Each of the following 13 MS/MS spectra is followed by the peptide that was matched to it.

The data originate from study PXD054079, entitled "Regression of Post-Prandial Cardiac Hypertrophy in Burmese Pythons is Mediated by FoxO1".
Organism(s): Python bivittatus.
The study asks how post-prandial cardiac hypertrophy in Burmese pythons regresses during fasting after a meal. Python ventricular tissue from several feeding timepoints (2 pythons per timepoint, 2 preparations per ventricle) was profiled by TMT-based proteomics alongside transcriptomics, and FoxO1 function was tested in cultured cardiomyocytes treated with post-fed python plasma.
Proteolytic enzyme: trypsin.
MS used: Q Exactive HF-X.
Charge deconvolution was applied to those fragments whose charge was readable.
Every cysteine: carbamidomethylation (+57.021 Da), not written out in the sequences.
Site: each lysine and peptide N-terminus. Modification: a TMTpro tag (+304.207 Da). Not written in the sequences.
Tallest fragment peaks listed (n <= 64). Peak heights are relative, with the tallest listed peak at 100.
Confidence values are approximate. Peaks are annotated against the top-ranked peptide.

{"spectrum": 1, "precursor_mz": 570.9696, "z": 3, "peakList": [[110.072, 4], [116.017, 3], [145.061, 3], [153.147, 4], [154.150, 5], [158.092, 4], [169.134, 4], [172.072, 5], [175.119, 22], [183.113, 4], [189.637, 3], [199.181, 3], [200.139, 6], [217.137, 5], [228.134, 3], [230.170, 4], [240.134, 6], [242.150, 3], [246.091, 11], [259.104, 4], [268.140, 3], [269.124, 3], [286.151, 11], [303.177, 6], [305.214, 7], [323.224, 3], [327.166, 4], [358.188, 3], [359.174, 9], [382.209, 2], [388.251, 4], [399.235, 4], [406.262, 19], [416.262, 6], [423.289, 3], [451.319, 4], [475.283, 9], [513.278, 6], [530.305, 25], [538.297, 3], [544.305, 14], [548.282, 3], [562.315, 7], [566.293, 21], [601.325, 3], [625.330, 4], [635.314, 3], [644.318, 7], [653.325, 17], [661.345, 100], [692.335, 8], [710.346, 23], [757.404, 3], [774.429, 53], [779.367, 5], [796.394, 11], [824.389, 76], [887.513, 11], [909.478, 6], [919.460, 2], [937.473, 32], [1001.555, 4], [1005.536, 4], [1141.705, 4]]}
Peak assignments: y1 +R (175.119); y2 +Q (303.177); y3 +L (416.262); y4 +N (530.305); y5 +M (661.345); y6 +I (774.429); y7 +L (887.513); y8 +N (1001.555); b1 +T (406.262); b2 +C (566.293); b3 +S (653.325); b4 +G (710.346); b5 +N (824.389); b6 +L (937.473); y1-NH3 (158.092); y2-NH3 (286.151); y3-NH3 (399.235); y4-NH3 (513.278); y5-NH3 (644.318); y6-NH3 (757.404); b2-H2O (548.282); b3-H2O (635.314); b4-H2O (692.335); b6-H2O (919.460); a2 (538.297); a3 (625.330); a5 (796.394); a6 (909.478); internal SG (145.061); internal GN (172.072); internal NL-CO (200.139); internal NL (228.134); internal LQ (242.150); internal MN (246.091); internal SGN (259.104); internal IMN (359.174); whole tag (305.214)
Call: TCSGNLIMNLQR
Certainty: confident
Mods: only the fixed ones
Bond coverage: 11 of 11
Neutral mass: 1709.887 Da
Order taken from the database: none

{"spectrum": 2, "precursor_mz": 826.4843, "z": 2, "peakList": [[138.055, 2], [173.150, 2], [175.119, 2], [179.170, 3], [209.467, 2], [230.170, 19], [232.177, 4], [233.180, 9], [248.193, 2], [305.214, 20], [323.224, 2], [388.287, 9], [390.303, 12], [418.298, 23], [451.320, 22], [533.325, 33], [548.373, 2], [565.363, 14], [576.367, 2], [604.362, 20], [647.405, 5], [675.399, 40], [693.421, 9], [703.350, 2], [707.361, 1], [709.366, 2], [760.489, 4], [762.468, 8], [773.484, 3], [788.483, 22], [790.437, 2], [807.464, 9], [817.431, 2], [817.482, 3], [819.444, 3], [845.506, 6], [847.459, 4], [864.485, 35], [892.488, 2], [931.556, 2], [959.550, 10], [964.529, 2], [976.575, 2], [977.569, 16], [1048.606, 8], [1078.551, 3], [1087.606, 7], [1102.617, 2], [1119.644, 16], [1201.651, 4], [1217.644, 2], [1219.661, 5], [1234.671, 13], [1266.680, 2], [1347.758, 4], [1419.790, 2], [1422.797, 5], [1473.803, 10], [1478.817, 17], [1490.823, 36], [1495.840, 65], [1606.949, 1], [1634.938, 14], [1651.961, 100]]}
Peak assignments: y1 +K (451.320); y2 +N (565.363); y3 +Q (693.421); y4 +N (807.464); y5 +G (864.485); y6 +I (977.569); y7 +A (1048.606); y8 +A (1119.644); y9 +D (1234.671); b1 +I (418.298); b2 +D (533.325); b3 +A (604.362); b4 +A (675.399); b5 +I (788.483); b6 +G (845.506); b7 +N (959.550); b8 +Q (1087.606); b9 +N (1201.651); y4-NH3 (790.437); y5-NH3 (847.459); y8-NH3 (1102.617); y9-NH3 (1217.644); a1 (390.303); a3 (576.367); a4 (647.405); a5 (760.489); a7 (931.556); prec-H2O^2 (817.482); prec (1651.961); whole tag (305.214)
Call: IDAAIGNQNK
Certainty: confident
Mods: only the fixed ones
Bond coverage: 9 of 9
Neutral mass: 1650.954 Da
Order taken from the database: none

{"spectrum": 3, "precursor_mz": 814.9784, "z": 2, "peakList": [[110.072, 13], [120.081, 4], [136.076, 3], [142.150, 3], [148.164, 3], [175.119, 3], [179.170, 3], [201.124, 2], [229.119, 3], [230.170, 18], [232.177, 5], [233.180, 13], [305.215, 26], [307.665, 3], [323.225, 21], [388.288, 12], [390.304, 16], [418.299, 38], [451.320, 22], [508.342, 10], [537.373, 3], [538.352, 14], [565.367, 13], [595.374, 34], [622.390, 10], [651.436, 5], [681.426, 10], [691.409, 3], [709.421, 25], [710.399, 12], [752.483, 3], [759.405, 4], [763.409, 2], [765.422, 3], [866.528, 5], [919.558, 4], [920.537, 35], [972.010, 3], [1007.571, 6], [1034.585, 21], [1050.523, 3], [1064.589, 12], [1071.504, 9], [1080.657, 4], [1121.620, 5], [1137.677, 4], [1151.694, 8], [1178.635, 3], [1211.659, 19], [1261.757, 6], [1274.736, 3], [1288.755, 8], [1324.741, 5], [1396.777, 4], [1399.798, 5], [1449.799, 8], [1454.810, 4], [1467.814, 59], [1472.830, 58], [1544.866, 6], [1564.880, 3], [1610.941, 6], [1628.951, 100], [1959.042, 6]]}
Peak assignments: y1 +K (451.320); y2 +G (508.342); y3 +S (595.374); y4 +D (710.399); y6 +PL (920.537); y7 +S (1007.571); y8 +G (1064.589); y9 +F (1211.659); b1 +L (418.299); b2 +F (565.367); b3 +G (622.390); b4 +S (709.421); b6 +PL (919.558); b7 +D (1034.585); b8 +S (1121.620); b9 +G (1178.635); b4-H2O (691.409); a1 (390.304); a2 (537.373); a4 (681.426); prec (1628.951); imm F (120.081); whole tag (305.215)
Call: LFGSPLDSGK
Certainty: confident
Mods: only the fixed ones
Bond coverage: 8 of 9
Neutral mass: 1627.942 Da
Order taken from the database: P5-L6

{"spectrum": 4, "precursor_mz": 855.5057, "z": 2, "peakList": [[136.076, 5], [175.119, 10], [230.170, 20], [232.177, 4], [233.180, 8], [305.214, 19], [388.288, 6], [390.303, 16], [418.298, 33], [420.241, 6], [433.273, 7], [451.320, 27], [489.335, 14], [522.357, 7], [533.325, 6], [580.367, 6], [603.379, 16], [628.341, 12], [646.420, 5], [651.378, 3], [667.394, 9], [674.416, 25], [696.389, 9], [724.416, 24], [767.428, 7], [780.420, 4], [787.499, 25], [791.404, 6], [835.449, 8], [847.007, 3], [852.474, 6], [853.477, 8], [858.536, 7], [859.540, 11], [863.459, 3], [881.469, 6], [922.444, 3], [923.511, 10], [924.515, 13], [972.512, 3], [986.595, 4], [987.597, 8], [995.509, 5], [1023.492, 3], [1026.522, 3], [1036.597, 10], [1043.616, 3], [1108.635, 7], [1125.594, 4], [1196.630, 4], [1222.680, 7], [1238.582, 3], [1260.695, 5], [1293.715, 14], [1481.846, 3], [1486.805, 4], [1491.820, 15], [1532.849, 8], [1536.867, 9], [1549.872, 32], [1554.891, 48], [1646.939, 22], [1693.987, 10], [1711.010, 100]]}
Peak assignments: y1 +K (451.320); y2 +E (580.367); y3 +S (667.394); y4 +G (724.416); y5 +Q (852.474); y6 +A (923.511); y7 +L (1036.597); b1 +I (418.298); b2 +A (489.335); b3 +N (603.379); b4 +A (674.416); b5 +L (787.499); b6 +A (858.536); b7 +Q (986.595); b8 +G (1043.616); y5-NH3 (835.449); a1 (390.303); a4 (646.420); whole tag (305.214)
Call: IANALAQGSEK
Certainty: confident
Mods: only the fixed ones
Bond coverage: 10 of 10
Neutral mass: 1708.997 Da
Order taken from the database: none

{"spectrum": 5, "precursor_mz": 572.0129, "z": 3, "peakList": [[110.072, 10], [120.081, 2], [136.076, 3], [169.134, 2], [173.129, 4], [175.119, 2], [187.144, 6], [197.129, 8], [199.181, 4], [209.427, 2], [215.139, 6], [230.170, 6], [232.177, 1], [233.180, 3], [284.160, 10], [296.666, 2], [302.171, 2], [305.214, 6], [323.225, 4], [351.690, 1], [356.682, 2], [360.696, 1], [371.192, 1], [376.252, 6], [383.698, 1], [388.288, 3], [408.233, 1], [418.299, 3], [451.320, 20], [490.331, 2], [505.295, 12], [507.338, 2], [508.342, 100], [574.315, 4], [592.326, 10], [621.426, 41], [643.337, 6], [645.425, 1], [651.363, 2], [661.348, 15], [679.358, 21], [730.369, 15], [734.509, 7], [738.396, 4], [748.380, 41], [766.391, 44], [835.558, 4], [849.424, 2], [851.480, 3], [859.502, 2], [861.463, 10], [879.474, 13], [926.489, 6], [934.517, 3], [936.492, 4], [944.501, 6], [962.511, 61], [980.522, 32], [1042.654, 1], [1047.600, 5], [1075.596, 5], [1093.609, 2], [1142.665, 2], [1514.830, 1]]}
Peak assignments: y1 +K (451.320); y2 +G (508.342); y3 +I (621.426); y4 +L (734.509); y5 +T (835.558); b1 +A (376.252); b2 +E (505.295); b3 +S (592.326); b4 +S (679.358); b5 +S (766.391); b6 +L (879.474); b7 +T (980.522); b8 +L (1093.609); y2-H2O (490.331); b3-H2O (574.315); b4-H2O (661.348); b5-H2O (748.380); b6-H2O (861.463); b7-H2O (962.511); b8-H2O (1075.596); a4 (651.363); a5 (738.396); a6 (851.480); internal LT-CO (187.144); internal LT-H2O (197.129); internal LT (215.139); internal SLT-H2O (284.160); internal SLT (302.171); whole tag (305.214)
Call: AESSSLTLIGK
Certainty: confident
Mods: only the fixed ones
Bond coverage: 10 of 10
Neutral mass: 1713.017 Da
Order taken from the database: none

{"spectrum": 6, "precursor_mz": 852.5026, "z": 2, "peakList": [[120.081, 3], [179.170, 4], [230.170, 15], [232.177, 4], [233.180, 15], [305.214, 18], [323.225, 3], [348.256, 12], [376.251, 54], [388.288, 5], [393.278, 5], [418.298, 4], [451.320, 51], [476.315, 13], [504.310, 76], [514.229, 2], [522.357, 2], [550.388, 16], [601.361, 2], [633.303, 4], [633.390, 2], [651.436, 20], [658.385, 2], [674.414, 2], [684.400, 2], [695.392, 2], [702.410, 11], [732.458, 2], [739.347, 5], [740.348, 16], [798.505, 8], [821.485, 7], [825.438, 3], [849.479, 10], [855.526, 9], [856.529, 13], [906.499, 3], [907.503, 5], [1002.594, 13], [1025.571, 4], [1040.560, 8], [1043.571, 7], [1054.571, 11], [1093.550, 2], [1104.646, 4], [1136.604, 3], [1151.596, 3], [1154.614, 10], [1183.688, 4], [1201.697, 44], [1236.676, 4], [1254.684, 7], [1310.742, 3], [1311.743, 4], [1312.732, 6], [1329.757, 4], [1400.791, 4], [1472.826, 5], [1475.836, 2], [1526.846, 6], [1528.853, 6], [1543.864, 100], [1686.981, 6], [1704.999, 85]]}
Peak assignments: y1 +K (451.320); y2 +V (550.388); y3 +T (651.436); y4 +F (798.505); y5 +G (855.526); y6 +F (1002.594); b1 +A (376.251); b2 +Q (504.310); b3 +P (601.361); b4 +T (702.410); b5 +F (849.479); b6 +G (906.499); b8 +FT (1154.614); y9-H2O (1310.742); b4-H2O (684.400); b8-H2O (1136.604); a1 (348.256); a2 (476.315); a4 (674.414); a5 (821.485); imm F (120.081); whole tag (305.214); y9-H2O 13C (1311.743)
Call: AQPTFGFTVK
Certainty: confident
Mods: only the fixed ones
Bond coverage: 9 of 9
Neutral mass: 1702.991 Da
Order taken from the database: none

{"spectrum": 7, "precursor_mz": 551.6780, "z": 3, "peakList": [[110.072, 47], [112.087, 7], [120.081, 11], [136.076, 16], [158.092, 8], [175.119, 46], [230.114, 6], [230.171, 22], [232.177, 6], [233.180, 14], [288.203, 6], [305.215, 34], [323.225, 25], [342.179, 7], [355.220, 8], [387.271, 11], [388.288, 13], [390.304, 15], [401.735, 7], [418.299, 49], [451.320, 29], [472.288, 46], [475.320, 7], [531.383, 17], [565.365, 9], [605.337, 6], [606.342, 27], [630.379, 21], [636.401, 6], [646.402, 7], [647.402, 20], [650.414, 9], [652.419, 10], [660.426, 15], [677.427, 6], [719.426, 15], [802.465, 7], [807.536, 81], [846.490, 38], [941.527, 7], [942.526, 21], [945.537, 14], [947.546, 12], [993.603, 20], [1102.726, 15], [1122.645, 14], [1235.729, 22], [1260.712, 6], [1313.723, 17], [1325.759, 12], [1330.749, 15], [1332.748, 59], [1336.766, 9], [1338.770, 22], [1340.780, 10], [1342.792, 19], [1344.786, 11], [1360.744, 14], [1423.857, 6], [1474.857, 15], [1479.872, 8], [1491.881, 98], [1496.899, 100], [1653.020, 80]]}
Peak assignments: y1 +R (175.119); y4 +ISK (807.536); y6 +AD (993.603); y7 +E (1122.645); y8 +I (1235.729); b1 +L (418.299); b2 +I (531.383); b3 +E (660.426); b5 +AD (846.490); y1-NH3 (158.092); y3-NH3 (677.427); a1 (390.304); prec (1653.020); imm R-NH3 (112.087); whole tag (305.215)
Call: LIEADISKR
Certainty: confident
Mods: only the fixed ones
Bond coverage: 5 of 8
Neutral mass: 1652.012 Da
Order taken from the database: A4-D5, I6-K8

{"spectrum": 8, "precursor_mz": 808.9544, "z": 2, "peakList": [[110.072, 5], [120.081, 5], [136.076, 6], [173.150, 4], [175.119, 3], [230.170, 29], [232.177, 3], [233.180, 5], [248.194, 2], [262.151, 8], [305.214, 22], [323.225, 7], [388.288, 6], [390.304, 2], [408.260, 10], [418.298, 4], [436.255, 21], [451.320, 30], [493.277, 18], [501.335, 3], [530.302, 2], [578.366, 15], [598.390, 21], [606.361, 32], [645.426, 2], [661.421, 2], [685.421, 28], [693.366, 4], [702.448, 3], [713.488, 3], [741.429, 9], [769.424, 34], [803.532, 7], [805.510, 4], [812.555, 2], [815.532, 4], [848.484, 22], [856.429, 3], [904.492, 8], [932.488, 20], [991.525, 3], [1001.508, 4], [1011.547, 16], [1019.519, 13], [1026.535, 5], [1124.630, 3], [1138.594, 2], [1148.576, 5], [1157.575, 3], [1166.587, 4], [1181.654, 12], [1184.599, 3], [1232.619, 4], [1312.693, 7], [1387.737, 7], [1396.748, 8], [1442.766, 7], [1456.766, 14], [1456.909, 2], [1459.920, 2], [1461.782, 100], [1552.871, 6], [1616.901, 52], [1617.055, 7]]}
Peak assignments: y1 +K (451.320); y2 +F (598.390); y3 +S (685.421); y4 +Y (848.484); y5 +Y (1011.547); y6 +L (1124.630); y7 +G (1181.654); b1 +M (436.255); b2 +G (493.277); b3 +L (606.361); b4 +Y (769.424); b5 +Y (932.488); b6 +S (1019.519); b7 +F (1166.587); b6-H2O (1001.508); b7-H2O (1148.576); a1 (408.260); a3 (578.366); a4 (741.429); a5 (904.492); a6 (991.525); a7 (1138.594); prec (1616.901); imm F (120.081); imm Y (136.076); whole tag (305.214)
Call: MGLYYSFK
Certainty: confident
Mods: only the fixed ones
Bond coverage: 7 of 7
Neutral mass: 1615.894 Da
Order taken from the database: none

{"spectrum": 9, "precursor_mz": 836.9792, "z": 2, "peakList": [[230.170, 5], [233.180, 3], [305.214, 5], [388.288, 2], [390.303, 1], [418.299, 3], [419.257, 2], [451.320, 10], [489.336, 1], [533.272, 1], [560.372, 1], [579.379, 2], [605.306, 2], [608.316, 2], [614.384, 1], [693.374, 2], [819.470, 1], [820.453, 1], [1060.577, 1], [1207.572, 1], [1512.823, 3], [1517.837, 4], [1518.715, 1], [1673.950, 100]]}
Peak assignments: y1 +K (451.320); y2 +Y (614.384); b1 +I (418.299); b2 +A (489.336); b3 +A (560.372); a1 (390.303); whole tag (305.214)
Call: IAANQEQYK
Certainty: fairly confident
Mods: only the fixed ones
Bond coverage: 5 of 8
Neutral mass: 1671.944 Da
Order taken from the database: N4-Q7

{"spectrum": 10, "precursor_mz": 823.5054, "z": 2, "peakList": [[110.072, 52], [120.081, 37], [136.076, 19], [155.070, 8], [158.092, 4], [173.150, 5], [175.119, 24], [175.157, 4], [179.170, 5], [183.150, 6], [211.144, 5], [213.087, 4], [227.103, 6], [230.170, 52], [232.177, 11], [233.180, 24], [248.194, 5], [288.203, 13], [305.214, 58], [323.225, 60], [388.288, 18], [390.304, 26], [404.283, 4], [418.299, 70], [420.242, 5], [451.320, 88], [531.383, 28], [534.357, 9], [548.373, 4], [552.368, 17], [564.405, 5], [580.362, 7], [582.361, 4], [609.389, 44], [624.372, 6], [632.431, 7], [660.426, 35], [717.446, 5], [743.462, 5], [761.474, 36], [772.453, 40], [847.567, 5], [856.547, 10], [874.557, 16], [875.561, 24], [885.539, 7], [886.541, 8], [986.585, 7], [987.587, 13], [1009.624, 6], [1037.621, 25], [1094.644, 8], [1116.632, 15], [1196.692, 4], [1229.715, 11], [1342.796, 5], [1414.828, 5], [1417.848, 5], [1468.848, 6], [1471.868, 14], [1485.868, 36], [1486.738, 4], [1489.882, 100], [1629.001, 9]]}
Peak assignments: y1 +K (451.320); y2 +T (552.368); y3 +G (609.389); y4 +Y (772.453); y5 +L (885.539); y6 +T (986.585); b1 +L (418.299); b2 +L (531.383); b3 +E (660.426); b4 +T (761.474); b5 +L (874.557); b6 +Y (1037.621); b7 +G (1094.644); y2-H2O (534.357); b4-H2O (743.462); b5-H2O (856.547); a1 (390.304); a3 (632.431); a6 (1009.624); imm Y (136.076); whole tag (305.214); y5 13C (886.541)
Call: LLETLYGTK
Certainty: confident
Mods: only the fixed ones
Bond coverage: 8 of 8
Neutral mass: 1644.996 Da
Order taken from the database: none

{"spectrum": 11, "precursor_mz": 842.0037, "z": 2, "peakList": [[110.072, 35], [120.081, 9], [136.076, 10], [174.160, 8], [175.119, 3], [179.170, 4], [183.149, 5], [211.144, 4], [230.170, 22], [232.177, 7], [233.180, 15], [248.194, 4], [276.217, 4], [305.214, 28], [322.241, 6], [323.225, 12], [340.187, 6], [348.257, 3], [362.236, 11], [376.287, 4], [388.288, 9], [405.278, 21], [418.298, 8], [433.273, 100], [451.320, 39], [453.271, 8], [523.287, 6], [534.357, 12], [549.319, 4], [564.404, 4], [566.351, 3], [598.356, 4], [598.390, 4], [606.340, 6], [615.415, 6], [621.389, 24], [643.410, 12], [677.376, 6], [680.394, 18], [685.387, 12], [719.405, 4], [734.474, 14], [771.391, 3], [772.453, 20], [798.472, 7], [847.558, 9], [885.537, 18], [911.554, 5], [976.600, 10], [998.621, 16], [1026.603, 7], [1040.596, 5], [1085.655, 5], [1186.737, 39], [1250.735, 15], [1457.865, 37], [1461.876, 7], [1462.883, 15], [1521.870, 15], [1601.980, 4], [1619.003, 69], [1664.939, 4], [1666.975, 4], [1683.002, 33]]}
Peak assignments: y1 +K (451.320); y2 +M(ox) (598.356); y3 +S (685.387); y4 +L (798.472); y5 +L (911.554); y6 +E (1040.596); y8 +PI (1250.735); b1 +Q (433.273); b3 +PI (643.410); b4 +E (772.453); b5 +L (885.537); b6 +L (998.621); b7 +S (1085.655); y2-CH4SO (534.357); y3-CH4SO (621.389); y4-CH4SO (734.474); y5-CH4SO (847.558); y6-CH4SO (976.600); y8-CH4SO (1186.737); a1 (405.278); a3 (615.415); prec (1683.002); internal PIE (340.187); internal PIEL (453.271); whole tag (305.214)
Call: QPIELLSM(ox)K
Certainty: confident
Mods: oxidation on M8
Bond coverage: 7 of 8
Neutral mass: 1681.993 Da
Order taken from the database: P2-I3

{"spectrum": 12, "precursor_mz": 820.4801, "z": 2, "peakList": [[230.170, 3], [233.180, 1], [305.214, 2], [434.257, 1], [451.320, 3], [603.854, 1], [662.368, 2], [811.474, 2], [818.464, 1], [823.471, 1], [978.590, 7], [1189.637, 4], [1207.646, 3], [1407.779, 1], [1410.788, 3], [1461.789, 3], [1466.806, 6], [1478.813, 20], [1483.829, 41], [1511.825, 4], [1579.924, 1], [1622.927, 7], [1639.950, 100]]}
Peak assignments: y1 +K (451.320); y5 (978.590); y7^2 +ID (603.854); b1 +E (434.257); b3 +ID (662.368); b4 +R (818.464); b7 +ELE (1189.637); prec-H2O^2 (811.474); prec (1639.950); whole tag (305.214)
Call: EIDRELEK
Certainty: fairly confident
Mods: only the fixed ones
Bond coverage: 4 of 7
Neutral mass: 1638.946 Da
Order taken from the database: I2-D3, E5-E7

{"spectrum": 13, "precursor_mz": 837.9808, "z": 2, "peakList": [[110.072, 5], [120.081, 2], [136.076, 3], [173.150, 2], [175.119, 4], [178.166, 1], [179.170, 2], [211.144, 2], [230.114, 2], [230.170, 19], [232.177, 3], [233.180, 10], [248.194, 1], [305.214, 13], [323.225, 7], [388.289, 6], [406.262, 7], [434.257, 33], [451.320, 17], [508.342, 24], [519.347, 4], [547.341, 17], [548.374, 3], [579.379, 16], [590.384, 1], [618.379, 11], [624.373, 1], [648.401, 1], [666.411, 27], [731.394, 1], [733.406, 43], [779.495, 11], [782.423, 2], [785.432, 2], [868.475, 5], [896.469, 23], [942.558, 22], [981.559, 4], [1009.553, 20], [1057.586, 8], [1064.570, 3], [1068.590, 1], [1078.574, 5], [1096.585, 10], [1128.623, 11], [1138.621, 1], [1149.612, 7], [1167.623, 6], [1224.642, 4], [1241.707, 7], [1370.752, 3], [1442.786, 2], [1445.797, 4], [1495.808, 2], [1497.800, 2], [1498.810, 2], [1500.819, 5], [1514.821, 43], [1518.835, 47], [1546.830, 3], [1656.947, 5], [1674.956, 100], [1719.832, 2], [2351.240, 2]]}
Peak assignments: y1 +K (451.320); y2 +G (508.342); y3 +A (579.379); y4 +S (666.411); y5 +L (779.495); y6 +Y (942.558); y7 +D (1057.586); y8 +A (1128.623); y9 +I (1241.707); b1 +E (434.257); b2 +I (547.341); b3 +A (618.379); b4 +D (733.406); b5 +Y (896.469); b6 +L (1009.553); b7 +S (1096.585); b8 +A (1167.623); b9 +G (1224.642); y4-H2O (648.401); b7-H2O (1078.574); b8-H2O (1149.612); a1 (406.262); a2 (519.347); a3 (590.384); a5 (868.475); a6 (981.559); a7 (1068.590); prec (1674.956); imm Y (136.076); whole tag (305.214)
Call: EIADYLSAGK
Certainty: confident
Mods: only the fixed ones
Bond coverage: 9 of 9
Neutral mass: 1673.947 Da
Order taken from the database: none